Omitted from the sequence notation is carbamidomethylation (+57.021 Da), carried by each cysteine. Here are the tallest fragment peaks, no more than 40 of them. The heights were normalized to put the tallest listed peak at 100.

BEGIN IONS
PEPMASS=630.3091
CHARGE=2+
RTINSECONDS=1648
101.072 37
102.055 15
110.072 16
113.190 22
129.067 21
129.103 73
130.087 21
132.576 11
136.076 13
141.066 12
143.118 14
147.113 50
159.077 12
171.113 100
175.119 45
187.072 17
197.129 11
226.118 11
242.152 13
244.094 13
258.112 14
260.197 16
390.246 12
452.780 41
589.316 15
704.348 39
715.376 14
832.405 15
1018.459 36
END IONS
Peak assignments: 101.07: imm(Q); 102.06: imm(E); 129.07: GA internal; 129.10: y(1)-18; 130.09: y(1)-17; 143.12: a(2); 147.11: y(1); 159.08: GE-28 internal; 171.11: b(2); 187.07: GE internal; 242.15: b(3); 244.09: QD internal; 260.20: y(2); 589.32: y(5); 704.35: y(6); 832.41: y(7)
ID: LGAGEQDAEEIK
Probability: 0.99
Alternatives: nothing close
Molecular formula: C52H86N14O22; Theoretical neutral mass: 1258.6041 Da; Mass error: -0.4 ppm; Cleavages seen: 7 of 11; Protein match: Serine/threonine-protein kinase N3 (PKN3, Q6P5Z2); Species: Homo sapiens; Observed mass: 1258.604 Da

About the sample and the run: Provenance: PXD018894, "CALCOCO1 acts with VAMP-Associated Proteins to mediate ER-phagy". The sample comes from Homo sapiens. Experimental condition: strain: Flp-In T-REx HEK293; material: cell lysate; genotype: stable expression of EGFP-CALCOCO1; treatment: bait: EGFP-CALCOCO1; extract: GFP immunoprecipitate. Digestion was done with trypsin. Instrument and fragmentation method: Q Exactive, HCD.